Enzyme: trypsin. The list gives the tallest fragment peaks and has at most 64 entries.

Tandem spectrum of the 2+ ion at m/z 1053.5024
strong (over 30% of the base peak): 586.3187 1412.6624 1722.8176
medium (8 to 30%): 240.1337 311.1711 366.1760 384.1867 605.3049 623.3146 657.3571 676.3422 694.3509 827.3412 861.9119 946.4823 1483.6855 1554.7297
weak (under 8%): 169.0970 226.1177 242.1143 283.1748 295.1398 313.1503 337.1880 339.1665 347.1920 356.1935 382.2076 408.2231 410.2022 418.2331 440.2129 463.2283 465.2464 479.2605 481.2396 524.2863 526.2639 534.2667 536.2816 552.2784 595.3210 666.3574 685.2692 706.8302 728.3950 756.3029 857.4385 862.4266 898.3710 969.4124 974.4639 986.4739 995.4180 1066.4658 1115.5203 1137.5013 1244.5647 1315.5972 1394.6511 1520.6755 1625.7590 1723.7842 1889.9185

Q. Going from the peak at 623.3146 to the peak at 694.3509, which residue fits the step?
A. The spacing comes out at 71.0363. That corresponds to alanine (A), residue mass 71.0371.

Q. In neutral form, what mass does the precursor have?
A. By the relation M = (m/z − 1.00728) × 2, M is 2104.990 Da.

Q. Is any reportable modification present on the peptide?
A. No modifications to list.

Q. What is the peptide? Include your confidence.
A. {"ASGPAPAAAPAEEEEAAPAAAEK": 0.99}

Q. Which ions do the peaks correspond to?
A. y14 at 1412.66, y6 at 586.32, y18 at 1722.82, y15 at 1483.69, y18^2+ at 861.91, APAA internal at 311.17, b9 at 694.35, y16 at 1554.73, APA internal at 240.13, y7 at 657.36, b9-H2O at 676.34, b8 at 623.31, b5 at 384.19, b5-H2O at 366.18, b8-H2O at 605.30, b4-H2O at 295.14, b7-H2O at 534.27, b7 at 552.28, y8 at 728.40, y11 at 1115.52, b4 at 313.15, y12 at 1244.56, PA internal at 169.10, y10 at 986.47, y17 at 1625.76, PAPAAA internal at 479.26, y14^2+ at 706.83, y13 at 1315.60, y21^2+ at 974.46, a5 at 356.19, a9 at 666.36, y3 at 347.19, y9 at 857.44, b17 at 1520.68, b6-H2O at 463.23, PAAAE internal at 440.21, b6 at 481.24, PAPAA internal at 408.22, y4 at 418.23, PAPA internal at 337.19, GPA internal at 226.12, PAEEEE internal at 685.27, y14-H2O at 1394.65, SGP internal at 242.11, a7 at 524.29, a8 at 595.32